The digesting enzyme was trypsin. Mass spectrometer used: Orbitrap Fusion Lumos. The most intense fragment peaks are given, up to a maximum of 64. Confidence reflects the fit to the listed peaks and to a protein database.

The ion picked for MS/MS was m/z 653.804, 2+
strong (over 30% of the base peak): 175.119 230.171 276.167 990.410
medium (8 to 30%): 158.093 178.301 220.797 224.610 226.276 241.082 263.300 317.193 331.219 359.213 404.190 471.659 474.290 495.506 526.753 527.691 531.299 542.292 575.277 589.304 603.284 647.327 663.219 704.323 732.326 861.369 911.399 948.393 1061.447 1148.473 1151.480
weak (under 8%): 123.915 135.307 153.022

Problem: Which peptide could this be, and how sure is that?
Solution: {"(tmt)-EEDEEEAAR": "99%"}

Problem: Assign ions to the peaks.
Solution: y1-NH3 (158.093), y1 (175.119), intact tag (230.171), y3 (317.193), a1 (331.219), b1 (359.213), y5 (575.277), b3 (603.284), y6 (704.323), b4 (732.326), b5 (861.369), y8 (948.393), b6 (990.410), b7 (1061.447)

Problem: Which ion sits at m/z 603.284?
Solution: You are looking at b3 at m/z 603.284, which corresponds to the first 3 residues (EED), charge 1+.

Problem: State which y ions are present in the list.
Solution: y1, y3, y5, y6 and y8.

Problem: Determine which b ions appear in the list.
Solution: b1, b3, b4, b5, b6 and b7.